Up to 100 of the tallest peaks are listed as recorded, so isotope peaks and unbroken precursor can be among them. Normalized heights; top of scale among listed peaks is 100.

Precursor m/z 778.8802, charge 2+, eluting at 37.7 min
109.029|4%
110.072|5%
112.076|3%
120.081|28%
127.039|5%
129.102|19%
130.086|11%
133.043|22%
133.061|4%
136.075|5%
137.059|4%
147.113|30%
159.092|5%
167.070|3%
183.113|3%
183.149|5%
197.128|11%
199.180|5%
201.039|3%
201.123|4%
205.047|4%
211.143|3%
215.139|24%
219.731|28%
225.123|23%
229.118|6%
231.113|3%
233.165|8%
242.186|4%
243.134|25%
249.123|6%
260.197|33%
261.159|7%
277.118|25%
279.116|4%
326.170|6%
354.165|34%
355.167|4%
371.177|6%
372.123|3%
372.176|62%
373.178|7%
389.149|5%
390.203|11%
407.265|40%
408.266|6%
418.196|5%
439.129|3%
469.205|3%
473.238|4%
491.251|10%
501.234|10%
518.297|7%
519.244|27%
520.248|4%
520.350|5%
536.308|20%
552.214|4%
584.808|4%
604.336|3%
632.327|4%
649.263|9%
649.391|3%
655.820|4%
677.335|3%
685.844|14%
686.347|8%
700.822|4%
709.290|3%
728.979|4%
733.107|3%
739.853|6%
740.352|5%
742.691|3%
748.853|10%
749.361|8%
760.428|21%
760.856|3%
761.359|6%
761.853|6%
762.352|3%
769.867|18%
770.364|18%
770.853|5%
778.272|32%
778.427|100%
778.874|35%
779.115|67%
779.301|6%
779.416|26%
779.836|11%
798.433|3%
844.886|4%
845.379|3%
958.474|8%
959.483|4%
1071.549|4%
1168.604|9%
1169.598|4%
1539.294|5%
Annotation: imm. F at 120.081 | y1-H2O at 129.102 | y1-NH3 at 130.086 | imm. C(cam) at 133.043 | imm. Y at 136.075 | y1 at 147.113 | a2 at 201.123 | b2 at 229.118 | y2-H2O at 242.186 | y2 at 260.197 | C[Carbamidomethyl]PL internal at 371.177 | b3 at 389.149 | y3 at 407.265 | y3 iso1 at 408.266 | C[Carbamidomethyl]YD internal at 439.129 | y4 at 520.350 | LC[Carbamidomethyl]YD internal at 552.214 | y9²⁺ at 584.808 | PLC[Carbamidomethyl]YD internal at 649.263 | y10-H2O²⁺ at 655.820 | PLC[Carbamidomethyl]YDI internal at 762.352 | precursor-H2O²⁺ at 769.867 | precursor-H2O²⁺ iso1 at 770.364 | precursor²⁺ at 778.874 | y6 at 798.433 | y7 at 958.474 | y7 iso1 at 959.483 | y8 at 1071.549 | y9 at 1168.604 | y9 iso1 at 1169.598
Putative peptide: LDC[Carbamidomethyl]PLC[Carbamidomethyl]YDIFLK [confident]
Elemental formula: C71H109N15O20S2
Monoisotopic mass: 1555.7415 Da
Precursor mass error: +2.8 ppm
Cleavages seen: 9 of 11
Order not shown by the fragments: L1-D2, Y7-D8

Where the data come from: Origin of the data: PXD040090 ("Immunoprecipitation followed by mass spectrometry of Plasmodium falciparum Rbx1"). Organism: Plasmodium falciparum 3D7. Conditions of this sample: genotype: episomal PfRbx1-myc expression; treatment: Myc-Trap immunoprecipitation; extract: anti-Myc immunoprecipitate eluate. Enzyme: trypsin. Instrument = Q Exactive HF; fragmentation = HCD.